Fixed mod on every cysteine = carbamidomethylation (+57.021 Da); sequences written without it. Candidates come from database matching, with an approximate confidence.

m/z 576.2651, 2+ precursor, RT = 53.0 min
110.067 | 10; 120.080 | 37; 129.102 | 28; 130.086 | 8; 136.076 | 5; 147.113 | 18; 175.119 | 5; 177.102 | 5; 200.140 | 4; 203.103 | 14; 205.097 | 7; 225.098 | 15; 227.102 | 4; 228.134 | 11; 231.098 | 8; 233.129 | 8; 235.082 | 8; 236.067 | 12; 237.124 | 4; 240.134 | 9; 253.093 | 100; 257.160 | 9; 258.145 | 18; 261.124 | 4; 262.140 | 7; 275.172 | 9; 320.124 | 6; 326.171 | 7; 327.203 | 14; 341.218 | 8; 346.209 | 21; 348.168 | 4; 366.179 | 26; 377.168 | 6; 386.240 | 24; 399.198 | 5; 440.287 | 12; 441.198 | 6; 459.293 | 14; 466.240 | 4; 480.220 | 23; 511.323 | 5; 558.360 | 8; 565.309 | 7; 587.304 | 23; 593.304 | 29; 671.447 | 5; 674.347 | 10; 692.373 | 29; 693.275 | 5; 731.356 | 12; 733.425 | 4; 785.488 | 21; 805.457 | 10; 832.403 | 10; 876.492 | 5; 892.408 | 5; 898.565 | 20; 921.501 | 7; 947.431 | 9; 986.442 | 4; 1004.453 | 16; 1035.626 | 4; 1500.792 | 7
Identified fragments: 147.11 [y1 +K]; 262.14 [y2 +D]; 377.17 [y3 +D]; 587.30 [y5 +PL]; 731.36 [y7 +GS]; 366.18 [y7++]; 832.40 [y8 +T]; 947.43 [y9 +D]; 1004.45 [y10 +G]; 205.10 [b2 +FG]; 320.12 [b3 +D]; 129.10 [y1-H2O]; 130.09 [y1-NH3]; 986.44 [y10-H2O]; 177.10 [a2]; 326.17 [int PLD]; 441.20 [int PLDD]; 120.08 [immonium F]
Assignment: FGDTGSPLDDK - almost certain
PTMs: none
Formula: C49H74N12O20
Monoisotopic mass: 1150.5142 Da
Matched intensity: 29%
Cleavages seen: 8 of 10
Protein match: Neurexin-4 (g.38874, A0A1B6GVV5)
Residues: 760-770
Order taken from the database: G5-S6, P7-L8
Probable second peptide in the scan: DHINIVIAQK, charge 2, m/z 575.83; its peaks: 253.09 [b2]; 275.17 [y2]; 346.21 [y3]; 459.29 [y4]; 480.22 [b4]; 558.36 [y5]; 593.30 [b5]; 671.45 [y6]; 692.37 [b6]; 785.49 [y7]; 805.46 [b7]; 876.49 [b8]; 1035.63 [y9]

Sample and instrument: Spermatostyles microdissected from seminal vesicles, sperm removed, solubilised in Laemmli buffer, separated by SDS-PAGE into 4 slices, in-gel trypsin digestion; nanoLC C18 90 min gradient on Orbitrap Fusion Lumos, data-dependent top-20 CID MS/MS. The proteins had been digested by trypsin. MS/MS acquired on Orbitrap Fusion Lumos.